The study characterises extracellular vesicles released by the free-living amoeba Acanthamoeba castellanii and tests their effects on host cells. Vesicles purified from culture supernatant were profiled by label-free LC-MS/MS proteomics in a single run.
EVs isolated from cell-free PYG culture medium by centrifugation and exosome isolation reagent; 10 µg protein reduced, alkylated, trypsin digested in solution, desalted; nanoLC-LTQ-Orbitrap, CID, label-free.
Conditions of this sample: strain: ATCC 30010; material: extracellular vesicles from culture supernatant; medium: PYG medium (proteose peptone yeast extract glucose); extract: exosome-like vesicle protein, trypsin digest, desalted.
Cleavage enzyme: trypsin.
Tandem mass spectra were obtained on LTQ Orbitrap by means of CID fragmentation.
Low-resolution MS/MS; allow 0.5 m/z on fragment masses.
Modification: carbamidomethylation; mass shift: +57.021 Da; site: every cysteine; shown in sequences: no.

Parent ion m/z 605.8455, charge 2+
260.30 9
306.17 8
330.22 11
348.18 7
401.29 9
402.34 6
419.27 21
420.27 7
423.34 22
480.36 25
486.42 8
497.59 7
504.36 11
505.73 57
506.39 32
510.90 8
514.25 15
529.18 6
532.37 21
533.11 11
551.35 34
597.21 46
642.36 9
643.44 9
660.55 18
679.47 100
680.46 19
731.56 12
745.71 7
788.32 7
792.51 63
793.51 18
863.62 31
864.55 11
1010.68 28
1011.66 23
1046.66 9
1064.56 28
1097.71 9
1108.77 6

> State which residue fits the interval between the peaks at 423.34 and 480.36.
Spacing 57.02 -> glycine (G), residue mass 57.02.

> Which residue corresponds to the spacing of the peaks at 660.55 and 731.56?
The gap is 71.01, which matches alanine (A), residue mass 71.04.

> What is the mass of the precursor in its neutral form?
The calculation (m/z − 1.00728) × 2 returns 1209.676 Da.

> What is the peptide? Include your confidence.
LSFALQAGYIK 99%

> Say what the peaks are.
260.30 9 y2+
306.17 8 ?
330.22 11 b3-H2O+
348.18 7 b3+
401.29 9 b4-H2O+
402.34 6 ?
419.27 21 b4+
420.27 7 b4+ M+1
423.34 22 y3+
480.36 25 y4+
486.42 8 ?
497.59 7 ?
504.36 11 a5+
505.73 57 y9++
506.39 32 ?
510.90 8 ?
514.25 15 ?
529.18 6 ?
532.37 21 b5+
533.11 11 ?
551.35 34 y5+
597.21 46 precursor-H2O++
642.36 9 b6-H2O+
643.44 9 ?
660.55 18 b6+
679.47 100 y6+
680.46 19 y6+ M+1
731.56 12 b7+
745.71 7 ?
788.32 7 ?
792.51 63 y7+
793.51 18 y7+ M+1
863.62 31 y8+
864.55 11 y8+ M+1
1010.68 28 y9+
1011.66 23 ?
1046.66 9 b10-H2O+
1064.56 28 b10+
1097.71 9 y10+
1108.77 6 ?

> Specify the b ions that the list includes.
b3, b4, b5, b6, b7 and b10.